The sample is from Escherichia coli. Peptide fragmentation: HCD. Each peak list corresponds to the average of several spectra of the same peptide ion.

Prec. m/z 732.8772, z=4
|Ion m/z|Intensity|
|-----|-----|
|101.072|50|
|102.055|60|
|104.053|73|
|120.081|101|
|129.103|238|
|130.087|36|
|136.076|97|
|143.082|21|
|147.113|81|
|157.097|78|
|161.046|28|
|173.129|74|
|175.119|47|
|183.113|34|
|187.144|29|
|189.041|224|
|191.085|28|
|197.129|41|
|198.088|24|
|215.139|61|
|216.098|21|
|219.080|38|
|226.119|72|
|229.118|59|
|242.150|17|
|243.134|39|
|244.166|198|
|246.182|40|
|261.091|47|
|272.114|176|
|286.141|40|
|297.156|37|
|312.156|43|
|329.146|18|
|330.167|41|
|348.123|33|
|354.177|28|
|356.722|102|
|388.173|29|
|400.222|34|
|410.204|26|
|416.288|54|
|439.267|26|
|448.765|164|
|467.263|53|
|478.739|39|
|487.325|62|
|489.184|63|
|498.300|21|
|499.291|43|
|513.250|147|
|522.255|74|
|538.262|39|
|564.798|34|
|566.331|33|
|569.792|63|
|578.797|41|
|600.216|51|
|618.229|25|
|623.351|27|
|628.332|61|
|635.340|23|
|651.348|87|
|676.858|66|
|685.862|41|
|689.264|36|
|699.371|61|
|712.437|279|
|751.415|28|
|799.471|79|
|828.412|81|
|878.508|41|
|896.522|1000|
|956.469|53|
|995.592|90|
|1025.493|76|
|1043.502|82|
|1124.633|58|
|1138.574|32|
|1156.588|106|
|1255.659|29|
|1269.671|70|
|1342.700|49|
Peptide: VEAEQSLITVEGDKASM[+15.9949]EVPSPQAGIVK (strong, 90%)
Modifications: oxidation on M17 | Calculated monoisotopic mass: 2927.4798 Da | Intensity explained: 55% | Protein: Dihydrolipoyllysine-residue acetyltransferase component of pyruvate dehydrogenase complex (aceF, P06959)
Assigned peaks: 101.072 immonium Q; 102.055 immonium E; 104.053 immonium M; 129.103 y1-H2O; 130.087 y1-NH3; 147.113 y1; 187.144 internal IT-CO; 197.129 internal VP; 198.088 internal QS-H2O; 215.139 internal IT; 216.098 internal QS; 226.119 internal PQ; 229.118 b2; 242.150 internal AGI; 244.166 y5++; 246.182 y2; 286.141 internal VEG; 297.156 internal PQA; 312.156 internal TVE-H2O; 329.146 internal AEQ; 330.167 internal TVE; 354.177 internal PQAG; 356.722 y7++; 410.204 internal PSPQ; 416.288 y4; 448.765 y9++; 467.263 internal PQAGI; 487.325 y5; 498.300 y10++; 538.262 internal PSPQAG; 566.331 internal PQAGIV; 712.437 y7; 799.471 y8; 878.508 y9-H2O; 896.522 y9; 995.592 y10; 1124.633 y11